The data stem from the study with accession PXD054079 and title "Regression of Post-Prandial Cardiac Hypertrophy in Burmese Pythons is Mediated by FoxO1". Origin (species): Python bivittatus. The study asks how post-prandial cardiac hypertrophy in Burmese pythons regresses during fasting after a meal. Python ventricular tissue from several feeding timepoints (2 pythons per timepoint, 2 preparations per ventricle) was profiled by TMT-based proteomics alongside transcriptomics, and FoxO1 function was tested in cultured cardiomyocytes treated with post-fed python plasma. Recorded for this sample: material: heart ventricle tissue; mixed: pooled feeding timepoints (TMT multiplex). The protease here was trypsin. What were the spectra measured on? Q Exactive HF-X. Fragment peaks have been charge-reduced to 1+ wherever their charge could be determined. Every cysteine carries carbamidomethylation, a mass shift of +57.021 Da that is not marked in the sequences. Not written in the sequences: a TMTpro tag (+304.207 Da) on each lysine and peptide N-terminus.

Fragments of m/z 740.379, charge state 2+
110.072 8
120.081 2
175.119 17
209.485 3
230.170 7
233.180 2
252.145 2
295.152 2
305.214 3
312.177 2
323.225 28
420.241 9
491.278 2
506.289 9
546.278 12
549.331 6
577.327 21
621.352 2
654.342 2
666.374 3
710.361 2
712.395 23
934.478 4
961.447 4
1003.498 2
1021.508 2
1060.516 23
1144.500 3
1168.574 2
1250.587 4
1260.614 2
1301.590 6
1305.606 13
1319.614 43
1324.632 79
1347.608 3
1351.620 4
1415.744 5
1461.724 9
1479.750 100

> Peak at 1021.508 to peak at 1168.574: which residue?
Taking the difference yields 147.066, in agreement with phenylalanine (F), residue mass 147.068.

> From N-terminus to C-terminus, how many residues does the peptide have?
The peptide is 10 residues long.

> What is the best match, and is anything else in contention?
DVNTAESFHR
How sure: 99%

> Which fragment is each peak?
110.07 is Imm-H, 120.08 is Imm-F, 175.12 is y1, 295.15 is y2-NH3, 305.21 is cleaved tag, 312.18 is y2, 420.24 is b1, 546.28 is y4, 934.48 is b6, 961.45 is y8, 1003.50 is b7-H2O, 1021.51 is b7, 1060.52 is y9, 1168.57 is b8, 1479.75 is p

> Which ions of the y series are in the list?
y1, y2, y4, y8 and y9.